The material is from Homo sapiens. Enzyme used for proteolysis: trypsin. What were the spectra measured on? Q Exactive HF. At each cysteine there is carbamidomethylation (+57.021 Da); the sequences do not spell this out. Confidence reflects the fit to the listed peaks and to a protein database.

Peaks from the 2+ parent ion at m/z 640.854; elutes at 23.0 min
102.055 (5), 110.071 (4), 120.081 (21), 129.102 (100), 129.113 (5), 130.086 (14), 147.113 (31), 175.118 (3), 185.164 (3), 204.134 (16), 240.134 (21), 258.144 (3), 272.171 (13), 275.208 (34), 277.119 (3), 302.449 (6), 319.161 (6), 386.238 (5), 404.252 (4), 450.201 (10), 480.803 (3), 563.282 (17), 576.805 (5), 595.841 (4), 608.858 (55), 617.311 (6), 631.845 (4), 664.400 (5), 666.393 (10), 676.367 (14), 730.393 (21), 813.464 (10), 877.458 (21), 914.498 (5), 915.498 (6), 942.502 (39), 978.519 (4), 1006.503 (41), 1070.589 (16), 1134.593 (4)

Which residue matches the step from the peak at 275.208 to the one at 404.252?
A residue mass of 129.043, that of glutamate (E), matches the observed gap of 129.044.

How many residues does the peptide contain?
A total of 10 residues.

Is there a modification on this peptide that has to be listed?
Yes. Mods: oxidation on M1.

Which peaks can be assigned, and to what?
ion	m/z
y1 +K	147.113
y2 +K	275.208
y3 +E	404.252
y5 +LF	664.400
b5	617.311
b6 +L	730.393
b7 +F	877.458
b8 +E	1006.503
b9 +K	1134.593
y1-H2O	129.102
y1-NH3	130.086
y3-H2O	386.238
b6-CH4SO	666.393
b7-CH4SO	813.464
b8-CH4SO	942.502
precursor-CH4SO 2+	608.858
precursor-H2O 2+	631.845
E immonium	102.055
F immonium	120.081
R immonium	129.113

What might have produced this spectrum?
{"M(ox)RDVVLFEKK": 0.99}

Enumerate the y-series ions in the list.
y1, y2, y3 and y5.

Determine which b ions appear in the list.
b5, b6, b7, b8 and b9.

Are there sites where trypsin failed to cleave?
The count is 2, after R2 and K9.

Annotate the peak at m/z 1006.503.
m/z 1006.503 corresponds to b8, i.e. the first 8 residues (MRDVVLFE), charge 1+.